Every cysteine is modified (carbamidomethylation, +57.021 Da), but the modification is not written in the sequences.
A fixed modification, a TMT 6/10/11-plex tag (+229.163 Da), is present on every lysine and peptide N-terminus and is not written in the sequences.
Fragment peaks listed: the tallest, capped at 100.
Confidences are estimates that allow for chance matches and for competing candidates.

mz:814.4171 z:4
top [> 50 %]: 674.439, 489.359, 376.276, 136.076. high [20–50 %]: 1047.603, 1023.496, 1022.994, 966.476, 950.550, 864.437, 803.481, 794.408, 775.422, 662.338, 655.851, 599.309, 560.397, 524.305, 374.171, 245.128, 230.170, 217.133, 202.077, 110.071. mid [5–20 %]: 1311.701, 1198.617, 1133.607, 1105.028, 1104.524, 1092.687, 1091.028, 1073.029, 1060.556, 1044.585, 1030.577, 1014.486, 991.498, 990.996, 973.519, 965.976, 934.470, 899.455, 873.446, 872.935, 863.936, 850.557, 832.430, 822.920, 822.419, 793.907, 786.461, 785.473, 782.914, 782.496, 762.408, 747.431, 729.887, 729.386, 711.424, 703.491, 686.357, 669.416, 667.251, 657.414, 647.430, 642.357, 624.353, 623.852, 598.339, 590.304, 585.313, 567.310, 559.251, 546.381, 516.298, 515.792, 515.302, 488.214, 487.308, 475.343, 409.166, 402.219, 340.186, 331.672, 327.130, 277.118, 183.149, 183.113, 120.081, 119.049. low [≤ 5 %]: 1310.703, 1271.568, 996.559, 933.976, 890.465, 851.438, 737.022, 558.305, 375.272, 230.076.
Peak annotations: 376.28 -> y1+; 489.36 -> y2+; 560.40 -> y3+; 674.44 -> y4+; 803.48 -> y5+; 950.55 -> y6+; 1047.60 -> y7+; 524.31 -> y7++; 402.22 -> b2+; 515.30 -> b3+; 662.34 -> b4+; 775.42 -> b5+; 973.52 -> b7+; 1060.56 -> b8+; 599.31 -> b9++; 1310.70 -> b10+; 655.85 -> b10++; 729.39 -> b11++; 793.91 -> b12++; 822.42 -> b13++; 872.94 -> b14++; 965.98 -> b16++; 1022.99 -> b17++; 1104.52 -> b18++; 657.41 -> y4-NH3+; 785.47 -> y5-H2O+; 786.46 -> y5-NH3+; 1030.58 -> y7-NH3+; 515.79 -> y7-NH3++; 598.34 -> b4-CH4SO+; 711.42 -> b5-CH4SO+; 996.56 -> b8-CH4SO+; 1133.61 -> b9-CH4SO+; 590.30 -> b9-H2O++; 863.94 -> b14-H2O++; 1014.49 -> b17-NH3++; 487.31 -> a3+; 747.43 -> a5+; 217.13 -> internal-PF-CO; 230.08 -> internal-DN; 245.13 -> internal-PF; 277.12 -> internal-FE; 374.17 -> internal-PFE; 488.21 -> internal-PFEN; 559.25 -> internal-PFENA; 110.07 -> imm(H); 120.08 -> imm(F); 136.08 -> imm(Y); 230.17 -> intact tag; 516.30 -> y7-NH3++ isotope; 729.89 -> b11++ isotope; 794.41 -> b12++ isotope; 822.92 -> b13++ isotope; 864.44 -> b14-H2O++ isotope; 966.48 -> b16++ isotope; 1023.50 -> b17++ isotope; 1105.03 -> b18++ isotope; 1311.70 -> b10+ isotope
ID: GDIM[+15.9949]IPTSHIFEGTADNYPFENALK
Certainty: 99%
Modifications: oxidation on M4 | Calculated mass: 3253.6371 Da | Intensity explained: 78% | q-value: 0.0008

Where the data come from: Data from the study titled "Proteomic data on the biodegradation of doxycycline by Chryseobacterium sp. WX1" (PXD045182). The sample was taken from Chryseobacterium sp. P567. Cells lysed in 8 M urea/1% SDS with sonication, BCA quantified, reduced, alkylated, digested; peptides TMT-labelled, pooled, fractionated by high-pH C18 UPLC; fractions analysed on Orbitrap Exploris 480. Recorded for this sample: strain: WX1; material: cells; time: 24 h; medium: doxycycline degradation medium. The proteins had been digested by trypsin. MS instrument: Orbitrap Exploris 480 | fragmentation: HCD.